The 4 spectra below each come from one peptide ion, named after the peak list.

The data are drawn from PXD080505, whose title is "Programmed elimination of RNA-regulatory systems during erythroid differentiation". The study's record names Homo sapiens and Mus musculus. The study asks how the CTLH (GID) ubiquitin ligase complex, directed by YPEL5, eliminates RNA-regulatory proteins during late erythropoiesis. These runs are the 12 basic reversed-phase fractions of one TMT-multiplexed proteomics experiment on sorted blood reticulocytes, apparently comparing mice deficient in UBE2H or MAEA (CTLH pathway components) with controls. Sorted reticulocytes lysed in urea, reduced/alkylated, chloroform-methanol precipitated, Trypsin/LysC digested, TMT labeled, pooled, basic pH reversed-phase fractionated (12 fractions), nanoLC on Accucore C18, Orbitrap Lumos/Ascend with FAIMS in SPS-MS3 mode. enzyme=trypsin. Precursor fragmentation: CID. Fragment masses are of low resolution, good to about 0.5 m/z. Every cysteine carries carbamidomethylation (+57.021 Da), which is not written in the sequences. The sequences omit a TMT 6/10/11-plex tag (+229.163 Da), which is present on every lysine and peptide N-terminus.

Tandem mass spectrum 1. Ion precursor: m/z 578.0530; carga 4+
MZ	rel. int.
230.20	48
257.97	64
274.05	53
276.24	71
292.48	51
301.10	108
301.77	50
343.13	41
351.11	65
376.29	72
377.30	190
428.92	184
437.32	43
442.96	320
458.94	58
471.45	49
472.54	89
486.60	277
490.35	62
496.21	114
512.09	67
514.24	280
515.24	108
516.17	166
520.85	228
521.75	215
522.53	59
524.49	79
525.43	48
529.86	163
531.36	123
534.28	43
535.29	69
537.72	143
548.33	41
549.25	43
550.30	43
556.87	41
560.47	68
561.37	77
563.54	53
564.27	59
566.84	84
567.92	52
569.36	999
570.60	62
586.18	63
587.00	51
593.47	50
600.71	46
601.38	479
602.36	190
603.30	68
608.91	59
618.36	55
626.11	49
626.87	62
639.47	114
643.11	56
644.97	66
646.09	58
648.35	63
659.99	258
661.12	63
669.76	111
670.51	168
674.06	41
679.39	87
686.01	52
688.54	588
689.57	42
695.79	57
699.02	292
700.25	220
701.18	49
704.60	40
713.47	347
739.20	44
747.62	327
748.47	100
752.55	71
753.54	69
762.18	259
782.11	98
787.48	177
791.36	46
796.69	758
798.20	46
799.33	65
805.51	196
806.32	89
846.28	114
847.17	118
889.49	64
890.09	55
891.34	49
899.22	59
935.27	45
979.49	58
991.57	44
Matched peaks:
| m/z | ion |
|---|---|
| 276.24 | y_2 |
| 377.30 | y_3 |
| 442.96 | b_5(2+) |
| 486.60 | b_6(2+) |
| 490.35 | b_2 |
| 496.21 | y_9(2+) or y_4-18 |
| 514.24 | y_4 |
| 515.24 | y_4 13C |
| 529.86 | b_7(2+) |
| 601.38 | y_5 |
| 602.36 | y_5 13C |
| 618.36 | b_3 |
| 659.99 | b_9(2+) |
| 669.76 | y_12(2+) |
| 688.54 | b_10(2+) |
| 713.47 | y_13(2+) |
| 747.62 | b_4 |
| 748.47 | b_4 13C |
| 762.18 | b_11(2+) |
| 782.11 | y_14(2+) |
| 787.48 | y_7 |
| 796.69 | b_12-18(2+) |
| 805.51 | b_12(2+) |
| 846.28 | b_13-18(2+) or y_15(2+) |
| 991.57 | y_9 |
Interpretation: LFQEHSSIFGFSVSHTTR (prob. 0.99)
Bond coverage: 14 of 17
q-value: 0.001

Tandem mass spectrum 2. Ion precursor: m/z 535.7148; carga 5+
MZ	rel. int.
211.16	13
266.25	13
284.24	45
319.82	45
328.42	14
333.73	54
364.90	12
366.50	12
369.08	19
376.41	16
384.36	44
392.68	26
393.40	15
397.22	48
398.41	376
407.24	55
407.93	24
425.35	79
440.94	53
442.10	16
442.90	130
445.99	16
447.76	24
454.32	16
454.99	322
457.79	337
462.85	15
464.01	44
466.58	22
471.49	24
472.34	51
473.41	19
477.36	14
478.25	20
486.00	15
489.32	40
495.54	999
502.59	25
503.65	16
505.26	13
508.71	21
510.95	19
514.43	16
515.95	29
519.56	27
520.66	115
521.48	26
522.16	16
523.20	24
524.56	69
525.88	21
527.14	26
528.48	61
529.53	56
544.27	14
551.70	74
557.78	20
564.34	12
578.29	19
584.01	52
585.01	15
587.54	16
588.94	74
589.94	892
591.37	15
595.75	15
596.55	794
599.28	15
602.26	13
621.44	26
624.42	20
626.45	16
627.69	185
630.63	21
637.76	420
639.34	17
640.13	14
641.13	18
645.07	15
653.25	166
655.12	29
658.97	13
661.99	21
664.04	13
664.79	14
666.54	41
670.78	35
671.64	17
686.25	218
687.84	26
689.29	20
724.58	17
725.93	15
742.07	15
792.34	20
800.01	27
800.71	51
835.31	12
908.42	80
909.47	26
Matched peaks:
| m/z | ion |
|---|---|
| 398.41 | b_5(2+) |
| 454.99 | b_6(2+) |
| 457.79 | y_10(3+) |
| 472.34 | b_2 |
| 473.41 | b_2 13C |
| 495.54 | y_11(3+) |
| 520.66 | y_7(2+) |
| 589.94 | y_14(3+) |
| 596.55 | b_9(2+) |
| 627.69 | y_15(3+) |
| 637.76 | y_9(2+) |
| 653.25 | b_10(2+) |
| 666.54 | b_4 |
| 686.25 | y_10(2+) or b_17(3+) |
| 800.01 | y_12(2+) |
| 908.42 | b_6 |
| 909.47 | b_6 13C |
Interpretation: LEGHELPADLPPHLIPPSKR (prob. 0.99)
Bond coverage: 9 of 19
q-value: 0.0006

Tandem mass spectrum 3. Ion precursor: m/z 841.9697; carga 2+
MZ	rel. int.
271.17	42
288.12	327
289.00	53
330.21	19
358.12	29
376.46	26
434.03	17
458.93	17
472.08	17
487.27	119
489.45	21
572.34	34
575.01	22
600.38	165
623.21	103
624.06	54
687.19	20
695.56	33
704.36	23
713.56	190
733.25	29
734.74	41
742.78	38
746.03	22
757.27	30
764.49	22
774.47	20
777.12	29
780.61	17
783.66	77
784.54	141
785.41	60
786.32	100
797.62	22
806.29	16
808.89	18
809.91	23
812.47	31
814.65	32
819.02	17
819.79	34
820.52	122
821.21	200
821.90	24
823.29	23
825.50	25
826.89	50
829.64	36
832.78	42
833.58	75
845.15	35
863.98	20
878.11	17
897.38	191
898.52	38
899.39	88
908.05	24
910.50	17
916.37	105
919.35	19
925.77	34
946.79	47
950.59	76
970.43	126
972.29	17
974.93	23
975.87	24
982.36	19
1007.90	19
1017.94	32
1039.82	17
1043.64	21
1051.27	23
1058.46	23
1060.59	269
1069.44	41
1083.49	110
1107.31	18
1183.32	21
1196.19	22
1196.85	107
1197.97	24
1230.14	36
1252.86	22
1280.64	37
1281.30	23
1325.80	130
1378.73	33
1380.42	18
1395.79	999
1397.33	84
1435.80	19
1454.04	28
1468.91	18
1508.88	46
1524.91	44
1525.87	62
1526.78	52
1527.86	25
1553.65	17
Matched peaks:
| m/z | ion |
|---|---|
| 271.17 | y_2-17 |
| 288.12 | y_2 |
| 358.12 | b_1 |
| 487.27 | b_2 |
| 572.34 | a_3 |
| 600.38 | b_3 |
| 623.21 | y_5 |
| 624.06 | y_5 13C |
| 713.56 | b_4 |
| 784.54 | b_5 |
| 785.41 | b_5 13C |
| 786.32 | y_6 |
| 897.38 | b_6 |
| 898.52 | b_6 13C |
| 899.39 | y_7 |
| 970.43 | y_8 |
| 1043.64 | b_7-17 |
| 1060.59 | b_7 |
| 1083.49 | y_9 |
| 1196.85 | y_10 |
| 1197.97 | y_10 13C |
| 1280.64 | b_9 |
| 1325.80 | y_11 |
| 1378.73 | b_10-17 |
| 1395.79 | b_10 |
| 1508.88 | b_11 |
Interpretation: QELIALYGYDIR (prob. 0.99)
Bond coverage: 10 of 11
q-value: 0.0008

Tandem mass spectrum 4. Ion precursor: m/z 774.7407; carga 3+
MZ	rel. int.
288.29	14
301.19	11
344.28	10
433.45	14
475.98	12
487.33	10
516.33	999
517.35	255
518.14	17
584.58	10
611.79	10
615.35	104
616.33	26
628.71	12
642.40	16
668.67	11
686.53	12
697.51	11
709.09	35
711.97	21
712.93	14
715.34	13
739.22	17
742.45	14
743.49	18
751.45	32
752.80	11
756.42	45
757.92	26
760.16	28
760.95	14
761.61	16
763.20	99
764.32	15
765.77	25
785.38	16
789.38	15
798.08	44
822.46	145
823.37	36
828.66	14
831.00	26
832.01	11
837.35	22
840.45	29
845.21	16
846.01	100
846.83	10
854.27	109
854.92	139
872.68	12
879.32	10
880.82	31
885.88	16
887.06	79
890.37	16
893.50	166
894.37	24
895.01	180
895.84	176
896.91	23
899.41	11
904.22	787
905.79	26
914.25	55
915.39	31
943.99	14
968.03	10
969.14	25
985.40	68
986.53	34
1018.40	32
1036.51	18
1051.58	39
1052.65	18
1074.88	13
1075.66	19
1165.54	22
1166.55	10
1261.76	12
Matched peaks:
| m/z | ion |
|---|---|
| 516.33 | y_4 |
| 517.35 | y_4 13C |
| 615.35 | y_5 |
| 616.33 | y_5 13C |
| 798.08 | b_15(2+) |
| 822.46 | b_6 |
| 823.37 | b_6 13C |
| 854.92 | b_16(2+) |
| 893.50 | b_7 |
| 894.37 | b_7 13C |
| 895.01 | b_17-18(2+) |
| 904.22 | b_17(2+) |
| 1051.58 | b_9 |
| 1052.65 | b_9 13C |
| 1165.54 | b_10 |
| 1166.55 | b_10 13C |
Interpretation: ATGSYIAGTNGNSNGLVPMLR (prob. 0.99)
Bond coverage: 7 of 20
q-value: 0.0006